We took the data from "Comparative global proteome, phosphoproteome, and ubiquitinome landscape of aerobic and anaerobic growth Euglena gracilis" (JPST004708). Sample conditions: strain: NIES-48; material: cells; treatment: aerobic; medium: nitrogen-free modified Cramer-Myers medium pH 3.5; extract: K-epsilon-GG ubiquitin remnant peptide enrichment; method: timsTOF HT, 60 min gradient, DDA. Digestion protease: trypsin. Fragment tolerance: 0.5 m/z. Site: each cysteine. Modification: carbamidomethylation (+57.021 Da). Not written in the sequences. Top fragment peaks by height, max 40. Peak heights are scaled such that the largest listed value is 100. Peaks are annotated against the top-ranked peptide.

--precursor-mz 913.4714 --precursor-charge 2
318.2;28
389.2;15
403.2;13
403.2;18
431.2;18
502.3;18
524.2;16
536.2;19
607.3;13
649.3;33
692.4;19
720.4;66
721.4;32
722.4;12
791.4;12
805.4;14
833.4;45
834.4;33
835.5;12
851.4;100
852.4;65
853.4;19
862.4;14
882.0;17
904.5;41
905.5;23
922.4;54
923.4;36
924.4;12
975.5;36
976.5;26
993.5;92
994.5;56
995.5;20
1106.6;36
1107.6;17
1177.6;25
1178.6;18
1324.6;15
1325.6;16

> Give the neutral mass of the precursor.
Take the m/z, subtract 1.00728, multiply what remains by 2, and you get 1824.928 Da.

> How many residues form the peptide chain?
Length: 16 residues.

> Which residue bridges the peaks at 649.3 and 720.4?
Delta = 71.1; match: alanine (A) (residue mass 71.0).

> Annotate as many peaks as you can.
  851.4 y6
  993.5 y8
  720.4 b7
  852.4 y6 iso1
  994.5 y8 iso1
  922.4 y7
  833.4 b8
  975.5 b10
  1106.6 y9
  923.4 y7 iso1
  649.3 b6
  721.4 b7 iso1
  318.2 b3
  976.5 b10 iso1
  1177.6 y10
  692.4 a7
  502.3 b5
  1178.6 y10 iso1
  403.2 a4
  431.2 b4
  1107.6 y9 iso1
  524.2 y3
  1324.6 y11
  805.4 a8

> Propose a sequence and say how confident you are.
LGFIAM(ox)AIAAPTEYWR
ID confidence: 0.99
Alternative assignments: none in contention